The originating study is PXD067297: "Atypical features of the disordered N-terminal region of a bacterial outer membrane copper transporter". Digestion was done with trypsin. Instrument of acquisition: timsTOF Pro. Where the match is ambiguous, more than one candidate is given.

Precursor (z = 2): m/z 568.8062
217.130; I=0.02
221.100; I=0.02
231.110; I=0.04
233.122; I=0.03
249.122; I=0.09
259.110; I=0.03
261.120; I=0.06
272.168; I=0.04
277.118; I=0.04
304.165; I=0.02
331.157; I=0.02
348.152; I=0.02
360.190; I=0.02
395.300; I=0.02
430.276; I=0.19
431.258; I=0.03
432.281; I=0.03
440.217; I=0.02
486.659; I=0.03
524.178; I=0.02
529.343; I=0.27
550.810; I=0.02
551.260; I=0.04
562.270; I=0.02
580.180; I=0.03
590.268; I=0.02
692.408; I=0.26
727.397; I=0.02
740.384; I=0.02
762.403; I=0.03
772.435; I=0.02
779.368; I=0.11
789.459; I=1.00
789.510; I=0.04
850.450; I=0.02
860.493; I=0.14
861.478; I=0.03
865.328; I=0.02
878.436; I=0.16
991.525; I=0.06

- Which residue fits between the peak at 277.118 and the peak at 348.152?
  The gap comes to 71.034. The residue that fits is alanine (A), residue mass 71.037.

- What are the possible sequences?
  {"EFAPYVGVVR": "confident"}

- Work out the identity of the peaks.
  430.276 → y4
529.343 → y5
692.408 → y6
789.459 → y7
860.493 → y8
277.118 → b2
348.152 → b3
772.435 → y7-NH3
259.110 → b2-H2O
590.268 → b5-H2O
249.122 → a2
261.120 → int PY
360.190 → int PYV

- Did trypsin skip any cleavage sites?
  It has none.

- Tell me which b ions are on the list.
  b2 and b3.

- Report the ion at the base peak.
  The ion observed at m/z 789.459 is y7. It represents the last 7 residues (PYVGVVR), charge 1+.